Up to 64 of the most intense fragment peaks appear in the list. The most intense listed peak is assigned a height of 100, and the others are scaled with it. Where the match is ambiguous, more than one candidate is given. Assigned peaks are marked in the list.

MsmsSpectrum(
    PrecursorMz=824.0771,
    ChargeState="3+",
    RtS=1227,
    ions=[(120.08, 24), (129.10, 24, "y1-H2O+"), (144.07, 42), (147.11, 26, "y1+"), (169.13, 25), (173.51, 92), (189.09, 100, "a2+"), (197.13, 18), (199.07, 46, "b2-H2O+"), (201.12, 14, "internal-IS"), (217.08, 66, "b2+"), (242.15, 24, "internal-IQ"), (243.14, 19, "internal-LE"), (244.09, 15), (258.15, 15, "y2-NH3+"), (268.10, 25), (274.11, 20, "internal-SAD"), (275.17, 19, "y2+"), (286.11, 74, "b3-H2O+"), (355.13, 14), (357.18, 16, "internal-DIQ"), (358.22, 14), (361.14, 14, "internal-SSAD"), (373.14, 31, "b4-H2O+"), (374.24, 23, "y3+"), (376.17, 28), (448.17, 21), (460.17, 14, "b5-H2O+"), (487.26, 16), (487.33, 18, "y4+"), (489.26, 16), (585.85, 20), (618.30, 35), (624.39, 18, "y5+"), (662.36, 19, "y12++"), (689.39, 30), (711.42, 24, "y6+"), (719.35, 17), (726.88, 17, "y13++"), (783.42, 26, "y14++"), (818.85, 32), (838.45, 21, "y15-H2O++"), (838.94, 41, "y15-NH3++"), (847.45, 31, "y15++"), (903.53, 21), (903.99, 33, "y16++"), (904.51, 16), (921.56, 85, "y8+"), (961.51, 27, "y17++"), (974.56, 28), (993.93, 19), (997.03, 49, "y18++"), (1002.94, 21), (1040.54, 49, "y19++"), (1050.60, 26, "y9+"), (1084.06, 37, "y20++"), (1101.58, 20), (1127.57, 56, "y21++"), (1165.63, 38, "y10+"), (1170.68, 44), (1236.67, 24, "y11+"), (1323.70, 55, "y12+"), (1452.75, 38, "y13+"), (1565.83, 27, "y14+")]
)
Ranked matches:
* DTSSSADIQLESADEPISHIVQK - very strong
Elemental formula: C103H168N28O42 | Explained intensity: 67% | Bonds covered: 20 of 22 | Taxon: Saccharomyces cerevisiae | Residues the ladder does not order: D1-T2, P16-I17

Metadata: The sample was obtained from Saccharomyces cerevisiae. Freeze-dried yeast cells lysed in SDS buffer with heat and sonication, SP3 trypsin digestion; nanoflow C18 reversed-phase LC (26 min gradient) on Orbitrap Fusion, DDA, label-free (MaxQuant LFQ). Recorded for this sample: method: nano C18 LC, Orbitrap Fusion DDA, label-free. The sample was digested using trypsin. Peptides were fragmented with HCD.